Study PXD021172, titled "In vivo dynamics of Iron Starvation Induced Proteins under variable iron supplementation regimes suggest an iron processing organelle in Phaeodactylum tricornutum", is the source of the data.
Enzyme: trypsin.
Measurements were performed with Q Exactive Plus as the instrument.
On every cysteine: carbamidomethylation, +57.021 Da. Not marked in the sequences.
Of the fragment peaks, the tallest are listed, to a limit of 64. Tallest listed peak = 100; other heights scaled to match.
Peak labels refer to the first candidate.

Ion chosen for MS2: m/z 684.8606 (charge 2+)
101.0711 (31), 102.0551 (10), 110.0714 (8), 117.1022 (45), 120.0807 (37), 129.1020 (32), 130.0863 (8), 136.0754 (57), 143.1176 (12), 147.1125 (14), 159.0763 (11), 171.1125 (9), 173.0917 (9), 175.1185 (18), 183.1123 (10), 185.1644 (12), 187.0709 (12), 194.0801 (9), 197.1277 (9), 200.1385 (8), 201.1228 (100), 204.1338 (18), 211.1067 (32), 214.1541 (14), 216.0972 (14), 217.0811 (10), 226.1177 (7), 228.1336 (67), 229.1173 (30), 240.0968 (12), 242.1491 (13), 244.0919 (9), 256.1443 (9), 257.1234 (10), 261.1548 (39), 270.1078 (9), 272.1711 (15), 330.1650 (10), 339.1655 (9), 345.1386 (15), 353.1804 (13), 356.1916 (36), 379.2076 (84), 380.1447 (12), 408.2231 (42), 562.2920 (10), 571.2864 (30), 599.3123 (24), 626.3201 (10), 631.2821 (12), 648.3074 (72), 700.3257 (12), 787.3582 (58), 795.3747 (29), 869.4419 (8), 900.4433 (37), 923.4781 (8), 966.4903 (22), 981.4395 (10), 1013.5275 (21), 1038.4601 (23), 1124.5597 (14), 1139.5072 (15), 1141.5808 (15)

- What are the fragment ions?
  immonium Q (101.0711); immonium E (102.0551); immonium F (120.0807); y1-H2O (129.1020); y1-NH3 (130.0863); immonium Y (136.0754); y1 (147.1125); int(IS-H2O) (183.1123); a2 (200.1385); int(IS) (201.1228); y2 (204.1338); b2-NH3 (211.1067); int(QL-CO) (214.1541); int(SE) (217.0811); b2 (228.1336); int(QL) (242.1491); int(QQ) (257.1234); y3 (261.1548); int(ISE) (330.1650); b3-NH3 (339.1655); b3 (356.1916); int(SEY) (380.1447); y4 (408.2231); y10-H2O++ (562.2920); y5 (571.2864); y11-H2O++ (626.3201); y6 (700.3257); y7 (787.3582); y8 (900.4433); y9 (1013.5275); y10-NH3 (1124.5597); y10 (1141.5808)

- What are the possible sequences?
  #1 VQQLISEYFGGK: 0.99

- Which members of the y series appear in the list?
  y1, y2, y3, y4, y5, y6, y7, y8, y9 and y10.

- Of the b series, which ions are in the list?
  b2 and b3.